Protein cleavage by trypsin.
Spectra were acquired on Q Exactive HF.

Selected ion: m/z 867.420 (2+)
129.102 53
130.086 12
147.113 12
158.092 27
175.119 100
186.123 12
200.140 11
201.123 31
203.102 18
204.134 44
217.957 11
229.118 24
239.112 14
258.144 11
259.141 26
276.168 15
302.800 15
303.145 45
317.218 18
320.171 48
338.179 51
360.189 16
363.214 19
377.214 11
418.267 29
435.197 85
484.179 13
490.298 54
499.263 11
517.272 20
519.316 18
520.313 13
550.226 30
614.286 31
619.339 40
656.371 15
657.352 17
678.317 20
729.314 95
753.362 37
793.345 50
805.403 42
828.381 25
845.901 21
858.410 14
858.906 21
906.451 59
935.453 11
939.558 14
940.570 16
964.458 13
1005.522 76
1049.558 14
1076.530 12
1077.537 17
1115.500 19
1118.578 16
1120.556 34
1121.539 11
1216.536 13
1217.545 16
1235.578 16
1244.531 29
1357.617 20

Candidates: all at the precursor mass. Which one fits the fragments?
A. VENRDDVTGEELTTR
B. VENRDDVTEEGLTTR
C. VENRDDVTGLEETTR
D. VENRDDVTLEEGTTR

A
b and y ions matched in the spectrum: 19 for A, 17 for B, 15 for C and 15 for D.

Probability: 0.99
Identified fragments: y1-NH3+ 158.092; y1+ 175.119; a2+ 201.123; TT internal 203.102; b2+ 229.118; VTG internal 258.144; y2-NH3+ 259.141; y2+ 276.168; y3-NH3+ 360.189; y3+ 377.214; y4+ 490.298; b4+ 499.263; b5+ 614.286; y5+ 619.339; b6+ 729.314; y13++ 753.362; y7+ 805.403; b7+ 828.381; precursor-H2O++ 858.410; precursor-NH3++ 858.906; y8+ 906.451; y9+ 1005.522; b10+ 1115.500; y10+ 1120.556; a11+ 1216.536; a11+ isotope 1217.545; y11+ 1235.578; b11+ 1244.531; b12+ 1357.617